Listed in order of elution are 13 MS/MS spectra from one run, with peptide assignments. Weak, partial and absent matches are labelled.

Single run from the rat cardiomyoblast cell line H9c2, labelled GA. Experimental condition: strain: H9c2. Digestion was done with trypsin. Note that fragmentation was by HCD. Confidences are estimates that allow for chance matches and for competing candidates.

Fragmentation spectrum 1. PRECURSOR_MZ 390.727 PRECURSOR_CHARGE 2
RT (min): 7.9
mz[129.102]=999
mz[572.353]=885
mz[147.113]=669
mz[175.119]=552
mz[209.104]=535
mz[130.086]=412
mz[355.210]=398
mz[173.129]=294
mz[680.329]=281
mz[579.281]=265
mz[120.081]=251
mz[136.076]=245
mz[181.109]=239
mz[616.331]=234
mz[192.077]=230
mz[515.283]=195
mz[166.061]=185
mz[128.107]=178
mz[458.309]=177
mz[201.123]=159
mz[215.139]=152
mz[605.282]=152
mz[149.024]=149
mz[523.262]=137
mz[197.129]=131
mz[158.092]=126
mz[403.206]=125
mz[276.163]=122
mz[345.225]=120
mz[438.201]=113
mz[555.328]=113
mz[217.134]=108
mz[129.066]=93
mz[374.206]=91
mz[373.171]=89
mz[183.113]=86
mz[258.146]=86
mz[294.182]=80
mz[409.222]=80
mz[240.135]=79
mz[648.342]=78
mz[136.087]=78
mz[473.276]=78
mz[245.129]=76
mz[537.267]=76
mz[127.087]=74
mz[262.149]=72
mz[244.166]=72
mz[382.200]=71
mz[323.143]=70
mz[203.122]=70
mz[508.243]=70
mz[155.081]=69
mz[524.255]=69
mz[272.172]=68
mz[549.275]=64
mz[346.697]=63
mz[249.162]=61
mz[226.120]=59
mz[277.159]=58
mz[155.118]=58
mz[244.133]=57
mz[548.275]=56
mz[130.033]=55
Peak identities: y1 +R (175.12) | y3 +GI (345.23) | y4 +L (458.31) | y5 +N (572.35) | y6++ +H (355.21) | b2 +AH (209.10) | b3 +N (323.14) | y1-NH3 (158.09) | y5-NH3 (555.33) | y6-NH3++ (346.70) | a2 (181.11)
Best candidate: AHNLGIR - leaning

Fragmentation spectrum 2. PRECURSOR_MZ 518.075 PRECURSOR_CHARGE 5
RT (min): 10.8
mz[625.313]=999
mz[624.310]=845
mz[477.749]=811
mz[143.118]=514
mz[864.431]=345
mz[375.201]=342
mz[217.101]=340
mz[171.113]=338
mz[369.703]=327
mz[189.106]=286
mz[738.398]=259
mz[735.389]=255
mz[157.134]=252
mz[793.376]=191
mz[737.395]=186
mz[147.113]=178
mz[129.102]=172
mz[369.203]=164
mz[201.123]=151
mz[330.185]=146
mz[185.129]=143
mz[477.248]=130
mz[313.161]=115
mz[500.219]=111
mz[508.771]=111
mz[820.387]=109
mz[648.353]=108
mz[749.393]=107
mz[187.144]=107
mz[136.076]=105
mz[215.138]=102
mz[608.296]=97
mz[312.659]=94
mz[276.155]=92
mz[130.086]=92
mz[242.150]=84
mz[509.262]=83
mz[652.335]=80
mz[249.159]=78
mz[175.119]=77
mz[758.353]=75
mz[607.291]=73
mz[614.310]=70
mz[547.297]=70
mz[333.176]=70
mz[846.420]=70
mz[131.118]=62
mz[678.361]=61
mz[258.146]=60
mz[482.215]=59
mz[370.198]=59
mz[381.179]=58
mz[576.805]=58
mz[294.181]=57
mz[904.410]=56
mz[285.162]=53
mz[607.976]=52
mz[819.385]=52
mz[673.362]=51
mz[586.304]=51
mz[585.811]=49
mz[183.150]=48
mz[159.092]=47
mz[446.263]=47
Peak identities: y1 +K (147.11) | y6 (673.36) | b2 +AL (185.13) | b3 +G (242.15) | y1-H2O (129.10) | y1-NH3 (130.09) | y8-NH3 (904.41) | y11-NH3++ (608.30) | b6-H2O (547.30) | a2 (157.13)
Best candidate: ALGSHVIHSTHTLPLTM(+15.99)TNQQGVK - tentative

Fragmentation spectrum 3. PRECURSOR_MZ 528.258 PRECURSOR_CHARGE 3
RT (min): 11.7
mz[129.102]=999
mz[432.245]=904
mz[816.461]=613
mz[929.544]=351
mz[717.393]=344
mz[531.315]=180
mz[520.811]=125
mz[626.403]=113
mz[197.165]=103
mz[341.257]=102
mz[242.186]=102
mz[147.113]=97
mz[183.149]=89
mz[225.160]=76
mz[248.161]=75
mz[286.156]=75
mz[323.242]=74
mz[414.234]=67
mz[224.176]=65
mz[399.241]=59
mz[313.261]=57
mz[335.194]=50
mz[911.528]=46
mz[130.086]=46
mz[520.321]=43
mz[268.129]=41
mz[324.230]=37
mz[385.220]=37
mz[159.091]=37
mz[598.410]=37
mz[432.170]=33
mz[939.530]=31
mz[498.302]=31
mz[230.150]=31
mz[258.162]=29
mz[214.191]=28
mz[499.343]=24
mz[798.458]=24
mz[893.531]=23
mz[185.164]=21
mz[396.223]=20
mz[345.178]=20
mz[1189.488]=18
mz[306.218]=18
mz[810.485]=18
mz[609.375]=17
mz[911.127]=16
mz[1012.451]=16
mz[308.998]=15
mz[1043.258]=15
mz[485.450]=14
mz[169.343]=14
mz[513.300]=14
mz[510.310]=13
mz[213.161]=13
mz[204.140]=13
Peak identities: no ion series assigned
Best candidate: no reliable match

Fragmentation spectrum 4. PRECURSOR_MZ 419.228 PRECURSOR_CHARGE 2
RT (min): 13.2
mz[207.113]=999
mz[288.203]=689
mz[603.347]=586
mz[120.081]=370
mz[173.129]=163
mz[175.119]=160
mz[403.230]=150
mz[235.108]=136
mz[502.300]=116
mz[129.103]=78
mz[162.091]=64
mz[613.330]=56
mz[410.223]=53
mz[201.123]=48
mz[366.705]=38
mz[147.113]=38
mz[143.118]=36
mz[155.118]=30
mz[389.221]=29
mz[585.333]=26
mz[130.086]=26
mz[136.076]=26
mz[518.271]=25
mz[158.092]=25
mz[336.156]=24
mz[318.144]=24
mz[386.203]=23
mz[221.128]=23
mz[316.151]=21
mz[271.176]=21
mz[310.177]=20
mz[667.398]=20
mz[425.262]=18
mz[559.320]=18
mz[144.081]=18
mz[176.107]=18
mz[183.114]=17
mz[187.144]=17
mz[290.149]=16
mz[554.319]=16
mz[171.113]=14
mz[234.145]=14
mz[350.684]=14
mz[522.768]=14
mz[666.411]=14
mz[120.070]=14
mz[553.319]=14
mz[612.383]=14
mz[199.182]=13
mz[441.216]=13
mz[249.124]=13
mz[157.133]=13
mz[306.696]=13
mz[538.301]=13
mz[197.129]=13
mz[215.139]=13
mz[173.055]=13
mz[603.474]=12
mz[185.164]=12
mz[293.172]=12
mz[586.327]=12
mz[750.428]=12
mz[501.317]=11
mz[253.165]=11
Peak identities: y1 +R (175.12) | y2 +I (288.20) | y3 +D (403.23) | y4 +V (502.30) | y5 +T (603.35) | b2 +SF (235.11) | b3 +T (336.16) | y1-NH3 (158.09) | y2-NH3 (271.18) | y3-NH3 (386.20) | y5-H2O (585.33) | y5-H2O++ (293.17) | y6-H2O++ (366.71) | b3-H2O (318.14) | a2 (207.11) | parent-H2O++ (410.22) | internal TV-CO (173.13) | internal TV-H2O (183.11) | internal TV (201.12) | internal FT-CO (221.13) | internal FT (249.12) | internal TVD (316.15) | imm. F (120.08)
Best candidate: SFTVDIR - fairly confident
Molecular formula: C37H60N10O12
Calculated monoisotopic mass: 836.4392 Da
Share of listed intensity explained: 81%

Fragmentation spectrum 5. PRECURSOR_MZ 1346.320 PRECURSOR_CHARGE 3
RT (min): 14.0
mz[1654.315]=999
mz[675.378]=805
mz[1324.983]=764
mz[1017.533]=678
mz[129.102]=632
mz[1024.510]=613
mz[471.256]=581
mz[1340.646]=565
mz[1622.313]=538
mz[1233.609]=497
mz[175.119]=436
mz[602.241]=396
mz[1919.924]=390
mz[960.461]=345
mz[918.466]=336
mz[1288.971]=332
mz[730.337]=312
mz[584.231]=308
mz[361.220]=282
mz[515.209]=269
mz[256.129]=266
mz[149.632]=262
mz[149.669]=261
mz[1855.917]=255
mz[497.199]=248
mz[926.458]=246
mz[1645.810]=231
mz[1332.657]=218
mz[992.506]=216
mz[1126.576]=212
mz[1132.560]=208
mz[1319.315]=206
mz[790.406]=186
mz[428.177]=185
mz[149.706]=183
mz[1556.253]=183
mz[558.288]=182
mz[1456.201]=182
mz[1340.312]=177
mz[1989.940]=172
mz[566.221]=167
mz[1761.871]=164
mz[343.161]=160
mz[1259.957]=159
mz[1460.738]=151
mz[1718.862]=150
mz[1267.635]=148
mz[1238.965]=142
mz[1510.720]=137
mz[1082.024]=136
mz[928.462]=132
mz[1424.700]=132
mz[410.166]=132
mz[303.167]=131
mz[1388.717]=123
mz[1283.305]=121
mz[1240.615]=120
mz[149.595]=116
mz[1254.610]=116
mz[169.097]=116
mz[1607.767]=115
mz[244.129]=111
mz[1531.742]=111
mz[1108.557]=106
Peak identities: no ion series assigned
Best candidate: no confident match

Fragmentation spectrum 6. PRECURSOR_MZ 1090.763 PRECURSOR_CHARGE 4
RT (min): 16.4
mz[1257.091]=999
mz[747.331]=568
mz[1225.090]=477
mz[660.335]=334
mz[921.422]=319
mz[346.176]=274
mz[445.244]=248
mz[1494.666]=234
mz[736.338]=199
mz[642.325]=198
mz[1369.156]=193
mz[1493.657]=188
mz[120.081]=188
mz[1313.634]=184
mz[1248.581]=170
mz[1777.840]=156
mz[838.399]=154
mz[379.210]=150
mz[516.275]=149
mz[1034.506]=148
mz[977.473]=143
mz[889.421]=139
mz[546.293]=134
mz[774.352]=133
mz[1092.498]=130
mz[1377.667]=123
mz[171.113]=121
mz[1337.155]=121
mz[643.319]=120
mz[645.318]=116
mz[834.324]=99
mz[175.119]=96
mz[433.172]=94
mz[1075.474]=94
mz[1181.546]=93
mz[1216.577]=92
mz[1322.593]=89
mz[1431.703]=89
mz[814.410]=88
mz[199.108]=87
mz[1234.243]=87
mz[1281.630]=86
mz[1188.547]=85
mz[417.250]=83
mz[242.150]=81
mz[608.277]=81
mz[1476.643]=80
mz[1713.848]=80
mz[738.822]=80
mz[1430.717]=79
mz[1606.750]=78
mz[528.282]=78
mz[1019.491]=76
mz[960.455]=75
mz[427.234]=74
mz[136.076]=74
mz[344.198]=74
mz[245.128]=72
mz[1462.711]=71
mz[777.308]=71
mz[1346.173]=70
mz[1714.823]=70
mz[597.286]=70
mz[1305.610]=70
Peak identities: y1 +R (175.12) | y3 +GF (379.21) | y4 +H (516.28) | y5 +E (645.32) | y6 +E (774.35) | y7 +F (921.42) | y8 +I (1034.51) | y9 +M(+15.99) (1181.55) | y12 +GQQ (1494.67) | y15 +PSV (1777.84) | y15++ (889.42) | y22++ (1257.09) | y22+++ (838.40) | y23++ +L (1313.63) | y24++ +Q (1377.67) | y26++ +GI (1462.71) | y33+++ (1234.24) | b2 +TP (199.11) | b3 +F (346.18) | b4 +V (445.24) | b5 +T (546.29) | b6 +N (660.34) | b8 +PG (814.41) | b9 +Y (977.47) | b10 +D (1092.50) | b12 +TE (1322.59) | b14 +NG (1493.66) | b15 +I (1606.75) | y15-CH4SO (1713.85) | y22-CH4SO++ (1225.09) | y22-NH3++ (1248.58) | y23-CH4SO++ (1281.63) | y24-NH3++ (1369.16) | y26-CH4SO++ (1430.72) | b4-H2O (427.23) | b5-H2O (528.28) | b6-H2O (642.33) | b9-NH3 (960.46) | b10-NH3 (1075.47) | b14-NH3 (1476.64) | a2 (171.11) | a4 (417.25) | internal IQ (242.15) | internal PF (245.13) | internal PFV (344.20) | internal PGYD (433.17) | internal PGTSHQ (608.28) | imm. F (120.08) | imm. Y (136.08)
Best candidate: TPFVTNPGYDTENGIQLPGTSHQQPSVGQQM(+15.99)IFEEHGFR - fairly confident; or PTFVTNPGYDTENGIQLPGTSHQQPSVGQQM(+15.99)IFEEHGFR - doubtful
Molecular formula: C191H283N53O63S
Calculated monoisotopic mass: 4359.0291 Da
Share of listed intensity explained: 80%

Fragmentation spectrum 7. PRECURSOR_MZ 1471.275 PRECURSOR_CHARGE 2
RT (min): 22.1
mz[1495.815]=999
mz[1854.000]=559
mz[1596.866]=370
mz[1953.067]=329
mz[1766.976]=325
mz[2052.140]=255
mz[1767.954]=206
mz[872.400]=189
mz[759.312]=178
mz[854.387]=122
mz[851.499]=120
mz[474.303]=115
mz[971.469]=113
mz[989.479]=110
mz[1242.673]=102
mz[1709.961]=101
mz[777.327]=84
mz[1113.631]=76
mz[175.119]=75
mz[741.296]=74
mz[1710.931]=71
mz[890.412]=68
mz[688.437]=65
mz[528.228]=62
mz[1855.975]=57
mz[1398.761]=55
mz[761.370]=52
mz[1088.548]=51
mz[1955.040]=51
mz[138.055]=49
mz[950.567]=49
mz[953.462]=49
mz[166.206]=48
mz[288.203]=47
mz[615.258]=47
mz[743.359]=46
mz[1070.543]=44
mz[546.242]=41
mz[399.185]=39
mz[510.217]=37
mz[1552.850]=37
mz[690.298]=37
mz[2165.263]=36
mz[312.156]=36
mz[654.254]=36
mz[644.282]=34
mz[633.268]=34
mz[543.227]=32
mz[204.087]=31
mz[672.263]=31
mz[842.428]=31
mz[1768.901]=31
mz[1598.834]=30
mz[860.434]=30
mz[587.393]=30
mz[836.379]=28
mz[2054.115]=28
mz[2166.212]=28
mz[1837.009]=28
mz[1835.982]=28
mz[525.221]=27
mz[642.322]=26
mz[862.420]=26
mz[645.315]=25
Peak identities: y1 +R (175.12) | y2 +L (288.20) | y4 +SV (474.30) | y5 +I (587.39) | y6 +T (688.44) | y7 +Y (851.50) | y8 +V (950.57) | y9 +Y (1113.63) | y10 +E (1242.67) | y12 +GV (1398.76) | y13 +P (1495.82) | y14 +T (1596.87) | y15 +L (1709.96) | y16 +G (1766.98) | y17 +S (1854.00) | y18 +V (1953.07) | y19 +V (2052.14) | b5 (546.24) | b6 +S (633.27) | b7 +G (690.30) | b8 +S (777.33) | b9 +I (890.41) | b10 +V (989.48) | b11 +V (1088.55) | y17-H2O (1835.98) | b3-H2O (312.16) | b4-H2O (399.19) | b5-H2O (528.23) | b6-H2O (615.26) | b8-H2O (759.31) | b9-H2O (872.40) | b10-H2O (971.47) | b11-H2O (1070.54) | a9 (862.42)
Best candidate: EVTSESGSIVVSGLTPGVEYVYTISVLR - confident
Molecular formula: C131H213N31O45
Calculated monoisotopic mass: 2940.5332 Da
Share of listed intensity explained: 77%

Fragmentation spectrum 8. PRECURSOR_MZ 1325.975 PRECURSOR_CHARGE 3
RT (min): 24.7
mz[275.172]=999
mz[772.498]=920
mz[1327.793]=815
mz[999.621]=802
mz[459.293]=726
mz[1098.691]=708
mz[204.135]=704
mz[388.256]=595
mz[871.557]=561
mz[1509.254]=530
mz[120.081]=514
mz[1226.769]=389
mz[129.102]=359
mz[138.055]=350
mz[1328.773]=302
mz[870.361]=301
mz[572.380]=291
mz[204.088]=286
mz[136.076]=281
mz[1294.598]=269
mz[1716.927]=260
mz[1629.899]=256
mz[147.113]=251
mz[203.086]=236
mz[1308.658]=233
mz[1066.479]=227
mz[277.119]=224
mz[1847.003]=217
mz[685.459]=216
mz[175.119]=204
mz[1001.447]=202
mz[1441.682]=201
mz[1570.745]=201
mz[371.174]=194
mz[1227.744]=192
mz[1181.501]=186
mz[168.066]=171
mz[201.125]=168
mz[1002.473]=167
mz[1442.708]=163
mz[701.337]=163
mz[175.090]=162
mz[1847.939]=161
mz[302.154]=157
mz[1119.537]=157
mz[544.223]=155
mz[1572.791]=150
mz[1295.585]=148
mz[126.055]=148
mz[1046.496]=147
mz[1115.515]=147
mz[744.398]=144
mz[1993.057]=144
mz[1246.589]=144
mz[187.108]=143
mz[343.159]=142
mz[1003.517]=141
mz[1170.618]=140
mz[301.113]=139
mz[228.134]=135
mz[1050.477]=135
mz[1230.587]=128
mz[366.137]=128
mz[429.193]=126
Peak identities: y1 +K (147.11) | y2 +G (204.14) | y3 +A (275.17) | y4 +L (388.26) | y5 +A (459.29) | y6 +L (572.38) | y7 +L (685.46) | y8 +S (772.50) | y9 +V (871.56) | y10 +Q (999.62) | y11 +V (1098.69) | y12 +Q (1226.77) | y13 +T (1327.79) | y16 +GNM (1629.90) | y17 +S (1716.93) | y19 +FE (1993.06) | b2 +AM (203.09) | b3 +V (302.15) | b8 (870.36) | b10 +PV (1066.48) | b11 +D (1181.50) | b12 +L (1294.60) | y1-H2O (129.10) | y2-NH3 (187.11) | b4-H2O (371.17) | b10-CH4SO (1002.47) | b12-CH4SO (1230.59) | a2 (175.09) | internal SL (201.13) | internal QV (228.13) | internal FE (277.12) | internal AND (301.11) | internal NDL (343.16) | imm. F (120.08) | imm. Y (136.08)
Best candidate: AMVSYGM(+15.99)NPVDLFEANDLFESGNMTQVQVSLLALAGK - confident
Molecular formula: C174H275N43O57S3
Calculated monoisotopic mass: 3974.9104 Da
Share of listed intensity explained: 70%

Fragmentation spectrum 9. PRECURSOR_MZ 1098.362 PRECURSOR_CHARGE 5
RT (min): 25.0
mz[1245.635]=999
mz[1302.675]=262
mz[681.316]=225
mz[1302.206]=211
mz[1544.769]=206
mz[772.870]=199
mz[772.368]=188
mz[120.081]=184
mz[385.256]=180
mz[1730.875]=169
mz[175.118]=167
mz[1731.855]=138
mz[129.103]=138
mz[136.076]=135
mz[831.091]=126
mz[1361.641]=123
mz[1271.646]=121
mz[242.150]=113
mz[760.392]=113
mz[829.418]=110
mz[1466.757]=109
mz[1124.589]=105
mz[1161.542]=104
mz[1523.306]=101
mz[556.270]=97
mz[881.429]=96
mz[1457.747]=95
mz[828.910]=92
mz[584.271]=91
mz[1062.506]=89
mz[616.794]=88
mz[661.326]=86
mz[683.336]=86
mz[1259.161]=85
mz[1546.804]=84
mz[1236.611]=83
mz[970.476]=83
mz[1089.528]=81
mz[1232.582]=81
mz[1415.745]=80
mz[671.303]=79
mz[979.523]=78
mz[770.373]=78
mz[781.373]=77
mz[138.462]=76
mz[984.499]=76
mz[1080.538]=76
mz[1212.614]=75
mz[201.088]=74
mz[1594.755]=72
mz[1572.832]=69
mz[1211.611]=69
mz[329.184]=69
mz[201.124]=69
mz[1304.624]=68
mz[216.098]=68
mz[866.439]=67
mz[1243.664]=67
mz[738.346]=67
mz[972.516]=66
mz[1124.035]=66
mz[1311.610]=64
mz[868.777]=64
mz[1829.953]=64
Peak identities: no ion series assigned
Best candidate: unknown

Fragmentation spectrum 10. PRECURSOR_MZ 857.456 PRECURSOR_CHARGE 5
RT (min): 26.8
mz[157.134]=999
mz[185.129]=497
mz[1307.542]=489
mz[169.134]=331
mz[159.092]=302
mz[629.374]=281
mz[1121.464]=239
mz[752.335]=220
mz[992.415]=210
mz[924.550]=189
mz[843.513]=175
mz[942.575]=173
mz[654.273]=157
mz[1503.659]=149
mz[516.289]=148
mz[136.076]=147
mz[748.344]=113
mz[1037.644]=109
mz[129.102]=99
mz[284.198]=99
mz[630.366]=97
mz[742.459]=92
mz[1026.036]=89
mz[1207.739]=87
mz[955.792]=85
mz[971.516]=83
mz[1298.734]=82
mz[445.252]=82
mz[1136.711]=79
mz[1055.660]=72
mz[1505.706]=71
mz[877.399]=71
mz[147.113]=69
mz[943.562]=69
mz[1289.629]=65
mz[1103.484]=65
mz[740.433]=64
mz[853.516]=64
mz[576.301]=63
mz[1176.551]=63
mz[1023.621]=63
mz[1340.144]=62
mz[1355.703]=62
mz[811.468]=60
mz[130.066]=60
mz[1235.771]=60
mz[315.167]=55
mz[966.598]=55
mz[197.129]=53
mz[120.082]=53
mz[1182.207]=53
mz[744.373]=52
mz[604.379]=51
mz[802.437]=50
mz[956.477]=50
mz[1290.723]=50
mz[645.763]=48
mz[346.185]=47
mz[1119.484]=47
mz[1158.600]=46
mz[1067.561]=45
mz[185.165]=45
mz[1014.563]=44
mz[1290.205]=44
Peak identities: y1 +K (147.11) | y5 (576.30) | y7 +GD (748.34) | y8 +E (877.40) | y9 +D (992.42) | y10 +E (1121.46) | y11 +W (1307.54) | y11++ (654.27) | y13 +PV (1503.66) | y13++ (752.34) | y19++ (1119.48) | b2 +AI (185.13) | b3 +V (284.20) | b8 (811.47) | b9 +L (924.55) | b10 +I (1037.64) | b12 +LG (1207.74) | b12++ (604.38) | y1-H2O (129.10) | y11-NH3++ (645.76) | a2 (157.13) | internal PV-CO (169.13) | internal PV (197.13) | internal DAK (315.17) | imm. Y (136.08) | imm. W (159.09)
Best candidate: AIVDGNLKLILGLVWTLILHYSISM(+15.99)PVWEDEGDDDAKK - fairly confident
Molecular formula: C196H308N46O59S
Calculated monoisotopic mass: 4282.2235 Da
Share of listed intensity explained: 63%

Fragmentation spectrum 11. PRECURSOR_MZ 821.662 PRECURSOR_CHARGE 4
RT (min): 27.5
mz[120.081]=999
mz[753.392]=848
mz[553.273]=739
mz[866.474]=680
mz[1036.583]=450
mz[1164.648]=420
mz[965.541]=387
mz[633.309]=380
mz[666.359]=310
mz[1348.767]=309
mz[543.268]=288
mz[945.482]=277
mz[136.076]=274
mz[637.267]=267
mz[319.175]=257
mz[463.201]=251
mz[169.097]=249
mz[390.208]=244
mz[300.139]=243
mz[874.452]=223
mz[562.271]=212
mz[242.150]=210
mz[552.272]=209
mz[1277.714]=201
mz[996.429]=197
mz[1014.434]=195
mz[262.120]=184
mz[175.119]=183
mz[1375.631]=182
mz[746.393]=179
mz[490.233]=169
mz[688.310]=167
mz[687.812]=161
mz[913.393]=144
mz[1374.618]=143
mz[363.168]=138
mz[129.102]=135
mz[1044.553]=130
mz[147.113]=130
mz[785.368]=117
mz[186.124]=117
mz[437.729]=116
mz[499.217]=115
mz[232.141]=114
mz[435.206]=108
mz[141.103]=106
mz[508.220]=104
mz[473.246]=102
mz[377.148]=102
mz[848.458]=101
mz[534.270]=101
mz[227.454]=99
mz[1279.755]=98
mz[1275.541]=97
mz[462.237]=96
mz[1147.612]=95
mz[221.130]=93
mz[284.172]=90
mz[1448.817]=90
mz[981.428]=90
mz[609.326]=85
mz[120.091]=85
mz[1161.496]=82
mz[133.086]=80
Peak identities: y1 +R (175.12) | y2 +G (232.14) | y3 +S (319.18) | y4 +A (390.21) | y5 +Y (553.27) | y6 +L (666.36) | y7 +S (753.39) | y8 +L (866.47) | y9 +V (965.54) | y10 +A (1036.58) | y11 +Q (1164.65) | y12 +I (1277.71) | y13 +A (1348.77) | b3 +M(+15.99)TQ (377.15) | b4 +I (490.23) | b5 +M(+15.99) (637.27) | b7 +FE (913.39) | b8 +T (1014.43) | b9 +F (1161.50) | b10 +N (1275.54) | b11 +V (1374.62) | y8-H2O (848.46) | y11-NH3 (1147.61) | b8-H2O (996.43) | a4 (462.24) | internal PA-CO (141.10) | internal PA (169.10) | internal QI (242.15) | internal FN (262.12) | internal PAM (300.14) | internal TFN (363.17) | internal PAMY (463.20) | internal PAMYV (562.27) | internal PAMYVA (633.31) | imm. F (120.08) | imm. Y (136.08) | b11 13C (1375.63)
Best candidate: M(+15.99)TQIM(+15.99)FETFNVPAMYVAIQAVLSLYASGR - confident
Molecular formula: C148H231N35O43S3
Calculated monoisotopic mass: 3282.6127 Da
Share of listed intensity explained: 74%

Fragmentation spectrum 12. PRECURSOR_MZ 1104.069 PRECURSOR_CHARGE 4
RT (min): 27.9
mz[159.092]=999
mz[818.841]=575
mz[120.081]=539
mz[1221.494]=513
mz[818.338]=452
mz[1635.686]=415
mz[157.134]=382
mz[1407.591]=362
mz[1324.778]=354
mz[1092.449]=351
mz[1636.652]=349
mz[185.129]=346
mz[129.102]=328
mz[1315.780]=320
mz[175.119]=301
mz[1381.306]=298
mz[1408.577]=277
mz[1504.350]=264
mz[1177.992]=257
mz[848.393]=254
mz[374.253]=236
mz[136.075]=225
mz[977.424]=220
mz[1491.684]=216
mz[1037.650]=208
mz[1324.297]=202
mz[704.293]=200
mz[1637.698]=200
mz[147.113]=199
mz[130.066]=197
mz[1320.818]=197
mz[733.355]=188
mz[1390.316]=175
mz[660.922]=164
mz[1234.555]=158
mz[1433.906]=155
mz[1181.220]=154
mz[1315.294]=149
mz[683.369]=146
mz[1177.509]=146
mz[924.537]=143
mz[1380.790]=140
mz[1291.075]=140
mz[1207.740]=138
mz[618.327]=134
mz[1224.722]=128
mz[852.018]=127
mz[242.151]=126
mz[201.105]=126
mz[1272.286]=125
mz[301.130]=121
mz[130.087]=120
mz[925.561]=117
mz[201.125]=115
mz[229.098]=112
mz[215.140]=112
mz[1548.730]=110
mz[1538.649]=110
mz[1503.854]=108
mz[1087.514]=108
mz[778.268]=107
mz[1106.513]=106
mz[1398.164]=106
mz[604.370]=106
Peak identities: y1 +K (147.11) | y3 +AR (374.25) | y5 +ED (618.33) | y6 +D (733.36) | y7 +D (848.39) | y8 +E (977.42) | y9 +D (1092.45) | y10 +E (1221.49) | y11 +W (1407.59) | y11++ (704.29) | y13 +PM (1635.69) | y13++ (818.34) | y19++ (1177.51) | b2 +AI (185.13) | b7 (683.37) | b9 +KL (924.54) | b10 +I (1037.65) | b12 +LG (1207.74) | b12++ (604.37) | b13 +L (1320.82) | b13++ (660.92) | b14 +I (1433.91) | b24++ (1324.30) | b27++ +MPM (1503.85) | y1-H2O (129.10) | y1-NH3 (130.09) | b16-H2O++ (852.02) | b23-NH3++ (1272.29) | b24-H2O++ (1315.29) | b24-NH3++ (1315.78) | b25-H2O++ (1380.79) | b25-NH3++ (1381.31) | a2 (157.13) | internal SI (201.13) | internal TL (215.14) | internal HY (301.13) | imm. Y (136.08) | imm. W (159.09) | y13++ 13C (818.84) | b27++ 13C (1504.35)
Best candidate: AIVDGNLKLILGLIWTLILHYSISMPMWEDEDDEDARK - fairly confident
Molecular formula: C200H314N48O60S2
Calculated monoisotopic mass: 4412.2436 Da
Share of listed intensity explained: 69%

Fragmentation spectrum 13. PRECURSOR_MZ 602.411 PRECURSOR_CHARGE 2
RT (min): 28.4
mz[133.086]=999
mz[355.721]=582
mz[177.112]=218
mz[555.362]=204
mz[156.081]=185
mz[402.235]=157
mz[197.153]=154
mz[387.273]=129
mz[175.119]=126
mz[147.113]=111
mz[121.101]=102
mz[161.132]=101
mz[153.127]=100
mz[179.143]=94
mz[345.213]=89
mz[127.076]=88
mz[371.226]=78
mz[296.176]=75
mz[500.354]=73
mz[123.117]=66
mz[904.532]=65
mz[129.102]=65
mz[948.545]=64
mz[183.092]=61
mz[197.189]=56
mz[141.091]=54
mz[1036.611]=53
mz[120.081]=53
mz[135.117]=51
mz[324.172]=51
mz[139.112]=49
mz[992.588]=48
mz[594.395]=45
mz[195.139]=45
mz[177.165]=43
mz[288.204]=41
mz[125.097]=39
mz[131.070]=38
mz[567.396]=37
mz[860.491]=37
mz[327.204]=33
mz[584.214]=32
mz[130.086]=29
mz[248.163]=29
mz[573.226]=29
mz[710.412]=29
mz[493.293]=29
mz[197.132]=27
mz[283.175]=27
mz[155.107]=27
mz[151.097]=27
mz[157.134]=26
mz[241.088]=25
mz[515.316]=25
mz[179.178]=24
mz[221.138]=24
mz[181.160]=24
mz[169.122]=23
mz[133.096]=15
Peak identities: no ion series assigned
Best candidate: no confident match